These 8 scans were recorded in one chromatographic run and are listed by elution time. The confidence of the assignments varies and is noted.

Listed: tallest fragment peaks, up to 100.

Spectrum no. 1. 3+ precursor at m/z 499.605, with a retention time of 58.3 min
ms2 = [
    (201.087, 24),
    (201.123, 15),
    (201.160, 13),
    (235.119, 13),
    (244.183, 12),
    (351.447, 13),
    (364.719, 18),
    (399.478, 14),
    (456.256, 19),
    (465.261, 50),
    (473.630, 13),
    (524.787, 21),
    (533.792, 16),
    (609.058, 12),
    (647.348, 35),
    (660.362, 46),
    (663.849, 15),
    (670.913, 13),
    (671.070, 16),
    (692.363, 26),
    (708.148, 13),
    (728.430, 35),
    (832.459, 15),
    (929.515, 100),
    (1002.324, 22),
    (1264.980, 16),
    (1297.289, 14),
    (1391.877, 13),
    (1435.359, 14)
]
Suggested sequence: LGM(ox)LHPGKGTNTVR - highly likely
PTMs: oxidation on M3
Matched intensity: 57%
Cleavages seen: 6 of 13
Annotation:
201.123: internal TV
235.119: internal HP
456.256: y9-H2O++
465.261: y9++
524.787: y10-H2O++
533.792: y10++
647.348: y6
660.362: y13-CH4SO++
663.849: y12++
692.363: y13++
832.459: y8
929.515: y9

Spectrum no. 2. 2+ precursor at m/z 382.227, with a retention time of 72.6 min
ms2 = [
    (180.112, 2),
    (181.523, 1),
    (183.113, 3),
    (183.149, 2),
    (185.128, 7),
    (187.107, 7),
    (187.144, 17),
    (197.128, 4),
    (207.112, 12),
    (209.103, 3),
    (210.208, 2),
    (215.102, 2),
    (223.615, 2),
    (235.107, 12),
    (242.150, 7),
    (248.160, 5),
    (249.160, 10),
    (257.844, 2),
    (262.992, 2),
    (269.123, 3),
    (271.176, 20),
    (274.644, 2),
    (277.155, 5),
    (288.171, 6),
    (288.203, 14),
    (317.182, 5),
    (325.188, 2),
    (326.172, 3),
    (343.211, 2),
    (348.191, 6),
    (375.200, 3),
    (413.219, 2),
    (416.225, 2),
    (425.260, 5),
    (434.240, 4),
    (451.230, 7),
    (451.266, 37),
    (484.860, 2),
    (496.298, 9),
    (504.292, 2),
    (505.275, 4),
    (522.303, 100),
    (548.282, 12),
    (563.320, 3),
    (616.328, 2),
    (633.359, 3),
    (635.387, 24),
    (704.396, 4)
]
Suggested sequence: GAIAYIR - almost certain
PTMs: none
Matched intensity: 67%
Cleavages seen: 4 of 6
Annotation:
185.128: internal AI
207.112: internal AY-CO
235.107: internal AY
242.150: b3
249.160: internal YI-CO
271.176: y2-NH3
277.155: internal YI
288.203: y2
348.191: internal IAY
434.240: y3-NH3
451.266: y3
504.292: y4-H2O
505.275: y4-NH3
522.303: y4
635.387: y5

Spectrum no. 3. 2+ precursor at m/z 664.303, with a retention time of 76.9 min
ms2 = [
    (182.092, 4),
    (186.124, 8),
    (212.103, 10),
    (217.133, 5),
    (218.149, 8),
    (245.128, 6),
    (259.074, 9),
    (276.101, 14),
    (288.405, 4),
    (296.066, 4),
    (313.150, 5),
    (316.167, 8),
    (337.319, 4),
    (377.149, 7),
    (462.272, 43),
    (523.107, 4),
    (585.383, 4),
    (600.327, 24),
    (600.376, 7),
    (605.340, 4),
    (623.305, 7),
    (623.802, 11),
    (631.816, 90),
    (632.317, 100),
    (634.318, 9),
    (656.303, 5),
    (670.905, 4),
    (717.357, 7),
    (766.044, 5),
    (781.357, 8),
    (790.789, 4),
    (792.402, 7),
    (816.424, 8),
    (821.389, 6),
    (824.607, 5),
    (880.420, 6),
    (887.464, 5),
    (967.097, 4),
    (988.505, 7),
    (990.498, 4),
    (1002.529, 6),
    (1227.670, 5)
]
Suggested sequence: M(ox)QTAVM(ox)GDPFAK - almost certain
PTMs: oxidation on M1 and oxidation on M6
Matched intensity: 31%
Cleavages seen: 7 of 11
Annotation:
212.103: b2-CH4SO
218.149: y2
259.074: b2-NH3
276.101: b2
313.150: b3-CH4SO
316.167: internal PFA
377.149: b3
462.272: y4
634.318: y6
717.357: y7-CH4SO
781.357: y7
816.424: y8-CH4SO
880.420: y8
887.464: y9-CH4SO
988.505: y10-CH4SO

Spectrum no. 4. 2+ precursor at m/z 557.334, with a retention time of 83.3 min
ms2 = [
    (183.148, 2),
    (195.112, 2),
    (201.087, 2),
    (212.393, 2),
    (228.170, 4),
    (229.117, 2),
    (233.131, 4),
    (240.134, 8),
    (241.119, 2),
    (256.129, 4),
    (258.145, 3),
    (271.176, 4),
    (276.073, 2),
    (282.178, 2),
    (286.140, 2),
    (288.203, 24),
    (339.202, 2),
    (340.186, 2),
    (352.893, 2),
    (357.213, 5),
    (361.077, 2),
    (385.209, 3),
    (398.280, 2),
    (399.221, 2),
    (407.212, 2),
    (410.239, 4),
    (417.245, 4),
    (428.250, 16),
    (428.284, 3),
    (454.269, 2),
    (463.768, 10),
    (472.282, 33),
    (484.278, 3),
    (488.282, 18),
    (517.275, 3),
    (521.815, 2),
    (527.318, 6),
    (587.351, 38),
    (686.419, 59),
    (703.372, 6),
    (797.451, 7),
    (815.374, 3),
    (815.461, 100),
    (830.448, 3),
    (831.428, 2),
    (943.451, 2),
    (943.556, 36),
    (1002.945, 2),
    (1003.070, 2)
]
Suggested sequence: AVKEVVAELR - almost certain
PTMs: none
Matched intensity: 86%
Cleavages seen: 8 of 9
Annotation:
201.087: internal AE
228.170: internal VK
229.117: internal EV
240.134: internal KE-H2O
258.145: internal KE
271.176: y2-NH3
282.178: b3-NH3
288.203: y2
339.202: internal VKE-H2O
357.213: internal VKE
399.221: internal EVVA
410.239: b4-H2O
417.245: y3
428.250: b4
463.768: y8-NH3++
472.282: y8++
488.282: y4
521.815: y9++
527.318: b5
587.351: y5
686.419: y6
797.451: y7-H2O
815.461: y7
943.556: y8

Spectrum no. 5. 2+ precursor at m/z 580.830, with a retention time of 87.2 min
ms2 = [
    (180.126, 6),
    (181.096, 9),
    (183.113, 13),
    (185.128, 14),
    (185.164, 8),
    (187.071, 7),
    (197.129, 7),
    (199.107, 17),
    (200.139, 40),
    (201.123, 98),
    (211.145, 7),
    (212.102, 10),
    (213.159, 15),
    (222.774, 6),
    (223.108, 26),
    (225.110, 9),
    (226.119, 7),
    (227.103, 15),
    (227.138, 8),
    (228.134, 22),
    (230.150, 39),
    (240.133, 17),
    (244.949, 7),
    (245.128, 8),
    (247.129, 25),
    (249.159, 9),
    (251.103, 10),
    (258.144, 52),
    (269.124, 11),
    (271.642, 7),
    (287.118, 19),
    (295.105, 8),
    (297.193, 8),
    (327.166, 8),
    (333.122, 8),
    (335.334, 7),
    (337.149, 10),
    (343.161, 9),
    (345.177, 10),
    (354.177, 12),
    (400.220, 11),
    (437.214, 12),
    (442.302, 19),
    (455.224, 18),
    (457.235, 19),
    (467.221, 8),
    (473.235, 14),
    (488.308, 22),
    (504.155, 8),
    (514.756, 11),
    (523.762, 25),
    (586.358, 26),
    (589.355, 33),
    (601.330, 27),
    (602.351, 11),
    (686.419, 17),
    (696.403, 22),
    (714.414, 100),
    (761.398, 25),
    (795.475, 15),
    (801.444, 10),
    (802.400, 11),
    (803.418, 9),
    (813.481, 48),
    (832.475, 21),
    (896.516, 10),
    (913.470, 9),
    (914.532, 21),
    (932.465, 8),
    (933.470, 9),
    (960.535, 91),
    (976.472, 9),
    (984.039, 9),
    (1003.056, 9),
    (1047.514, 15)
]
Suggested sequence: TVGAGSVTKIVE - almost certain
PTMs: none
Matched intensity: 39%
Cleavages seen: 8 of 11
Annotation:
183.113: b2-H2O
201.123: b2
228.134: internal VGA
230.150: a3
240.133: b3-H2O
247.129: y2
258.144: b3
345.177: internal GSVT
442.302: internal VTKI
455.224: b6-H2O
473.235: b6
488.308: y4
589.355: y5
801.444: b9
832.475: y8
896.516: b10-H2O
914.532: b10
960.535: y10

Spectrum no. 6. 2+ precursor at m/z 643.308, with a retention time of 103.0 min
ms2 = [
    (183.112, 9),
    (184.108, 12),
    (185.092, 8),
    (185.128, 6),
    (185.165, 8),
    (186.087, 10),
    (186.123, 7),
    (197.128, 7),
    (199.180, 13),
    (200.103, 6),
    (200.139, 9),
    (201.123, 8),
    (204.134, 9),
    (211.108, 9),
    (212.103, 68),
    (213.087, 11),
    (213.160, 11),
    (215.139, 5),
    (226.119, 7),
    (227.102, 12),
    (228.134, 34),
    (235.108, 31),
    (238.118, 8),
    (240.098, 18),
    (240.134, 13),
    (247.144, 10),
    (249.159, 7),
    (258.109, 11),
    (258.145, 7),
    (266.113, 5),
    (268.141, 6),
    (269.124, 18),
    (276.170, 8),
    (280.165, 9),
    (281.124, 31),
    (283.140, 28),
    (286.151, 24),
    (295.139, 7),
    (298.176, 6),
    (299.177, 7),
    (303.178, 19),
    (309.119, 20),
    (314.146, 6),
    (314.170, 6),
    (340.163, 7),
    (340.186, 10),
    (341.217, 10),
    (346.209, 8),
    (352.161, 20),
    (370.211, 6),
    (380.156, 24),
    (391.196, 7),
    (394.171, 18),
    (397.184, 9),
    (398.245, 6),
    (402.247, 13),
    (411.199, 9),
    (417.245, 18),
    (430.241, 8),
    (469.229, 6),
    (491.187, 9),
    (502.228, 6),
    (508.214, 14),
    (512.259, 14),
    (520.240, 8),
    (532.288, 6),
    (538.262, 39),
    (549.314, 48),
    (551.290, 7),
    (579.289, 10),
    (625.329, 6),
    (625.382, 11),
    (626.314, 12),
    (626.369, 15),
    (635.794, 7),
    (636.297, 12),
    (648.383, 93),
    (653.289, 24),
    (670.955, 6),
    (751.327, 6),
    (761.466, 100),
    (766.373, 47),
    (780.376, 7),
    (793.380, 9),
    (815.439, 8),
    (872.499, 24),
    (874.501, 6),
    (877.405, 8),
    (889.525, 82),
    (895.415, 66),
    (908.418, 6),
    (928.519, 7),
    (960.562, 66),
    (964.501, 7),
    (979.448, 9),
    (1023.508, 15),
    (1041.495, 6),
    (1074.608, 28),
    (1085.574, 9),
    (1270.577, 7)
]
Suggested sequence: DFKELDFTDR - almost certain
PTMs: none
Matched intensity: 17%
Cleavages seen: 6 of 9
Annotation:
235.108: a2
391.196: b3
502.228: b4-H2O
512.259: y8++
520.240: b4
538.262: y4
653.289: y5
766.373: y6
877.405: b7-H2O
895.415: b7
979.448: b8-NH3
1023.508: y8

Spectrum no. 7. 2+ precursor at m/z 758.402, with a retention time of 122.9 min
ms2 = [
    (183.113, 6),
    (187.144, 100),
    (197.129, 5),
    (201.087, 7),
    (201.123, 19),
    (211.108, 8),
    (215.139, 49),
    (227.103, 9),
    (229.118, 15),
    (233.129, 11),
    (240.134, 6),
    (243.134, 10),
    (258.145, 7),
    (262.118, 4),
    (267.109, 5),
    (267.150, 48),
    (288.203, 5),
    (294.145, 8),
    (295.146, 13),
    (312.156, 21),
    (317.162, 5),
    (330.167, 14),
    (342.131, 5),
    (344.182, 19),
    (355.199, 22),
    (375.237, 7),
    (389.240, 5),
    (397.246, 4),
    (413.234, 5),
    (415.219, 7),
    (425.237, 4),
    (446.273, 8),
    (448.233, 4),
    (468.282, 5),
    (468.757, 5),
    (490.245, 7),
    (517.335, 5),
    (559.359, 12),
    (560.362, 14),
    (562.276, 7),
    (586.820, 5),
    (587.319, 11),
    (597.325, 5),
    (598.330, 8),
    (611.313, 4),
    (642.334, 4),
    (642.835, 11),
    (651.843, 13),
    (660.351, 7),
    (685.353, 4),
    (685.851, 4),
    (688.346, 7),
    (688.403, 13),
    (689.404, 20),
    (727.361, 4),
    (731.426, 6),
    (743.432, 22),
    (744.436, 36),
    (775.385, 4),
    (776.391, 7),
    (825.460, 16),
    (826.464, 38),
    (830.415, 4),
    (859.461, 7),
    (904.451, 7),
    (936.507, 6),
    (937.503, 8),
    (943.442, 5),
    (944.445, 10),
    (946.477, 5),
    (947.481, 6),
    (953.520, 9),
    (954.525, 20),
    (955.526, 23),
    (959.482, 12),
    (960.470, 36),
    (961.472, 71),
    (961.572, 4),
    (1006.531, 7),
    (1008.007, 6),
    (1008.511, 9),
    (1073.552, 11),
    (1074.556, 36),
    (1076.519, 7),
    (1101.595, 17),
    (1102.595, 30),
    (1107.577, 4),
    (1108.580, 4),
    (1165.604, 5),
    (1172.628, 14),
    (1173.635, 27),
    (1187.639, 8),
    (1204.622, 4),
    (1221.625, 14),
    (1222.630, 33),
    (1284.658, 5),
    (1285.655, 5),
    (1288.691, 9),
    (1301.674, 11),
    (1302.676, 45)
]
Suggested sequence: EVTLLGQNVNSWR - highly likely
PTMs: none
Matched intensity: 16%
Cleavages seen: 7 of 12
Annotation:
201.123: a2
211.108: b2-H2O
229.118: b2
312.156: b3-H2O
330.167: b3
425.237: b4-H2O
448.233: y3
562.276: y4
775.385: y6
936.507: b9-H2O
937.503: b9-NH3
943.442: y8-NH3
954.525: b9
955.526: b9 iso1
960.470: y8
1073.552: y9

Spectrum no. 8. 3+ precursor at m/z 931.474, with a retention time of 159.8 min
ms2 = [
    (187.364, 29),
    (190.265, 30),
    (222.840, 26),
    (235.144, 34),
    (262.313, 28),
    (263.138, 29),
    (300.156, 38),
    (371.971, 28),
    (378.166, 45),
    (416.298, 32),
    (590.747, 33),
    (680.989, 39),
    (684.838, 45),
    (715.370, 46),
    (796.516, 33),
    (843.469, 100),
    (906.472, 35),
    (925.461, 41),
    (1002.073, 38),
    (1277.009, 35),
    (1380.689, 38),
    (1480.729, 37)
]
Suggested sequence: VYDALVASSTLKTEVVQGTDFM(ox)VFR - about even
Annotation:
235.144: a2
263.138: b2
300.156: internal DAL
378.166: b3
715.370: y5
906.472: b9
925.461: precursor-H2O+++

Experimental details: The sample derives from Chlorobaculum tepidum TLS. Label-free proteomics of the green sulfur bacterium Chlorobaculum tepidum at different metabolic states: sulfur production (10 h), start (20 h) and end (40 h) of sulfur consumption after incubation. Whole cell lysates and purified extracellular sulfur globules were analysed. Conditions of this sample: material: whole cell lysate; time: 40 hours post incubation. Proteins were subjected to digestion with trypsin. Fragmented using HCD.